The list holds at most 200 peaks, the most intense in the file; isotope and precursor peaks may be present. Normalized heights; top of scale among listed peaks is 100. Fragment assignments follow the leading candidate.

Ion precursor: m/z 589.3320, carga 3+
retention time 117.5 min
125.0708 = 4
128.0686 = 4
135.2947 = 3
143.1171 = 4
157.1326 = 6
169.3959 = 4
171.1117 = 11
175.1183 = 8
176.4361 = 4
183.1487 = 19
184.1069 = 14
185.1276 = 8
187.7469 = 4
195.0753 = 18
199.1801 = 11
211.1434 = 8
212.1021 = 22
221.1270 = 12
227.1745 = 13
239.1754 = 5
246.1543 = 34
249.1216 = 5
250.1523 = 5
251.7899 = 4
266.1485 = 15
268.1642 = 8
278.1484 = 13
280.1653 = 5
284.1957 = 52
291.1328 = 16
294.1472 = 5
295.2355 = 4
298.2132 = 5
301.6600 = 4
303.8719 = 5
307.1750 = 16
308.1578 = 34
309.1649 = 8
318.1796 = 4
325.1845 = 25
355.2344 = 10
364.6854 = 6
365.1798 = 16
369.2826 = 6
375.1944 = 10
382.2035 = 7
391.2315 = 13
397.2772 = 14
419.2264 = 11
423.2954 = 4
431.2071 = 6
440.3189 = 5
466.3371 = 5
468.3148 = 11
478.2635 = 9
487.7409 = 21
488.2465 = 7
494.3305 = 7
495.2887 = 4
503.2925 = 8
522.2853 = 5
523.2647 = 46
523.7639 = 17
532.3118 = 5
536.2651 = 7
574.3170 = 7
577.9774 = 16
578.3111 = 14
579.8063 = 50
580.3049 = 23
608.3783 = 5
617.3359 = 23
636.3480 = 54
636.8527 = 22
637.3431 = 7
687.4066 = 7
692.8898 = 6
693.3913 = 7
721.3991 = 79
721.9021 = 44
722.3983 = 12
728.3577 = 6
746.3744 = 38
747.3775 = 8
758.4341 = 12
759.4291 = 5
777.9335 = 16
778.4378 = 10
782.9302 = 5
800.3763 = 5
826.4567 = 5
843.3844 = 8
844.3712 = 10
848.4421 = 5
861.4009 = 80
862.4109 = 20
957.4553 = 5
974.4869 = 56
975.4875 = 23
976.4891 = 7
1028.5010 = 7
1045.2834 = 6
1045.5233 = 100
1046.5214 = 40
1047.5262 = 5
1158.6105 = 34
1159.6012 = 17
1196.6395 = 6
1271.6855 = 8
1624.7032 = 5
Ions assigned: 1045.5233 [y9], 861.4009 [y7], 721.3991 [y13²⁺], 974.4869 [y8], 636.3480 [y11²⁺], 284.1957 [int LGL], 579.8063 [y10²⁺], 523.2647 [y9²⁺], 721.9021 [y13²⁺ isotope], 1046.5214 [y9 isotope], 746.3744 [y6], 308.1578 [b3-NH3], 246.1543 [y2], 1158.6105 [y10], 325.1845 [b3], 975.4875 [y8 isotope], 617.3359 [y5], 580.3049 [y10²⁺ isotope], 636.8527 [y11²⁺ isotope], 212.1021 [b2], 487.7409 [y8²⁺], 862.4109 [y7 isotope], 183.1487 [int PL-CO], 195.0753 [b2-NH3], 523.7639 [y9²⁺ isotope], 365.1798 [b4-NH3], 777.9335 [y14²⁺], 307.1750 [b3-H2O], 184.1069 [a2], 397.2772 [int LGLL], 227.1745 [int LL], 722.3983 [y13²⁺ 2nd isotope], 199.1801 [int LL-CO], 171.1117 [int LG], 844.3712 [y7-NH3], 375.1944 [y3], 778.4378 [y14²⁺ isotope], 478.2635 [b5-NH3], 268.1642 [int PLG], 503.2925 [y4], 185.1276 [int IA], 1271.6855 [y11], 843.3844 [y7-H2O], 211.1434 [int PL], 175.1183 [y1], 309.1649 [y5²⁺], 747.3775 [y6 isotope], 1028.5010 [y9-NH3], 494.3305 [int PLGLL], 382.2035 [b4], 976.4891 [y8 2nd isotope], 488.2465 [y8²⁺ isotope], 693.3913 [y12²⁺ isotope], 728.3577 [y6-H2O], 692.8898 [y12²⁺], 364.6854 [y6-H2O²⁺], 431.2071 [y7²⁺], 157.1326 [int IA-CO], 608.3783 [b6], 1047.5262 [y9 2nd isotope], 957.4553 [y8-NH3], 826.4567 [y15²⁺], 298.2132 [int LIA], 495.2887 [b5], 143.1171 [int LG-CO]
Peptide: NPLGLLIALDENKEAR (0.99)
Molecular formula: C77H132N22O25
Theoretical neutral mass: 1764.9734 Da
Bonds covered: 15 of 15
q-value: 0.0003
Protein match: Sucrase-isomaltase, intestinal (Mgam, A0A571BF69)
Residues whose order the peaks leave open: none

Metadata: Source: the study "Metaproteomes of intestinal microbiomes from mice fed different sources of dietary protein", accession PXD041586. The sample: strain: C57BL/6J; material: feces; treatment: 20% casein protein diet. Cleavage enzyme: trypsin. The measurements used Q Exactive HF as the mass spectrometer and HCD for fragmentation.